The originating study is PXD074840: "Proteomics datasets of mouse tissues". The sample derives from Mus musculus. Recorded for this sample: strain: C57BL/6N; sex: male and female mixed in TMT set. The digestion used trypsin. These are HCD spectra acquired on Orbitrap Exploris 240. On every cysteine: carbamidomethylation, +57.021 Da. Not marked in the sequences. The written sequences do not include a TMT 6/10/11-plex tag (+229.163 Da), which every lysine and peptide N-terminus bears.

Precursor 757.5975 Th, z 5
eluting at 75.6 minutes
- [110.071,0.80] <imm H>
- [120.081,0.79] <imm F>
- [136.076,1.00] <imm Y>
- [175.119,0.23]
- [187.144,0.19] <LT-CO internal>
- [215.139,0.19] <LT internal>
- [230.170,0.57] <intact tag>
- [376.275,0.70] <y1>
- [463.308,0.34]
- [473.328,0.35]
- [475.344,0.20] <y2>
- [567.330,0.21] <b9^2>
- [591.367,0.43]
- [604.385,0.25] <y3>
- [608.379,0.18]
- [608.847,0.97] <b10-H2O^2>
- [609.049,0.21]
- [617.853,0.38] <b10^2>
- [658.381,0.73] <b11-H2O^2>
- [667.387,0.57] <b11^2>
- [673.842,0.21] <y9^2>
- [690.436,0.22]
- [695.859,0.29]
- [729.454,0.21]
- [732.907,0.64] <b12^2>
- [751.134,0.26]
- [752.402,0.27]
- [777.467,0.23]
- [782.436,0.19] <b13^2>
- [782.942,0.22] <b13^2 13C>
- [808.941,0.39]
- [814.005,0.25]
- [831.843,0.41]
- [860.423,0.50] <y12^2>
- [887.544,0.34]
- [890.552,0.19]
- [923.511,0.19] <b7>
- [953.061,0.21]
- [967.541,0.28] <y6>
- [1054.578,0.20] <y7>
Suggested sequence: GAVLHSEPLTVMVLTATDPFEYESPEHEVK
Probability correct: 90%
Competing matches: none
Molecular formula: C165[13C]8H269N37[15N]2O53S; Precursor error: +0.8 ppm; Bond coverage: 13 of 29; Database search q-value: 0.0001; Neutral mass: 3782.951 Da